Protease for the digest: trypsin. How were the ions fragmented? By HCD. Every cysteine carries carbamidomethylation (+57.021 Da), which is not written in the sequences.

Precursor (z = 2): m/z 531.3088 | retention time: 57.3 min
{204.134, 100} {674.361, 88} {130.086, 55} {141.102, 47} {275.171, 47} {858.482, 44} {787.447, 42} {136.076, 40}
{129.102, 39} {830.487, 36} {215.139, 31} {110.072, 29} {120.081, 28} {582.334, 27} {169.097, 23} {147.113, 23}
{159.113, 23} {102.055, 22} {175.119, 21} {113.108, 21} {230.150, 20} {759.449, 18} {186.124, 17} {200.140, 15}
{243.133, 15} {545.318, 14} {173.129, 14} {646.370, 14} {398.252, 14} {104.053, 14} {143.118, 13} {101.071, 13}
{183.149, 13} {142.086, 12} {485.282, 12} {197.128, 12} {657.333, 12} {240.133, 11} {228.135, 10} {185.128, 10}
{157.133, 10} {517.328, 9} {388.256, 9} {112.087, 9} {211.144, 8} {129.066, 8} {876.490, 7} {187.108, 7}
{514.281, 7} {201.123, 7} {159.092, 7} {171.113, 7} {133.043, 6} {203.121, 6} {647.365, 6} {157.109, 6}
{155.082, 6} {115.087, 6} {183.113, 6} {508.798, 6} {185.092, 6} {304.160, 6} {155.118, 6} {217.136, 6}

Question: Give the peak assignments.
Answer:
| m/z | ion |
|---|---|
| 147.113 | y_1 +K |
| 204.134 | y_2 +G |
| 275.171 | y_3 +A |
| 388.256 | y_4 +I |
| 674.361 | b_5 |
| 787.447 | b_6 +I |
| 858.482 | b_7 +A |
| 129.102 | y_1-H2O |
| 130.086 | y_1-NH3 |
| 186.124 | y_2-H2O |
| 187.108 | y_2-NH3 |
| 240.133 | b_2-H2O |
| 657.333 | b_5-NH3 |
| 230.150 | a_2 |
| 646.370 | a_5 |
| 759.449 | a_6 |
| 830.487 | a_7 |
| 102.055 | immonium E |
| 104.053 | immonium M |
| 112.087 | immonium R-NH3 |

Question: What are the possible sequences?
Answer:
  KELRM(ox)IAGK, probable

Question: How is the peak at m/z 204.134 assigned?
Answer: m/z 204.134: y_2, the last 2 residues (GK), charge 1+.

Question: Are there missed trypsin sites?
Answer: The count is 2, after K1 and R4.

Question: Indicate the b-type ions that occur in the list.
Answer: b5, b6 and b7.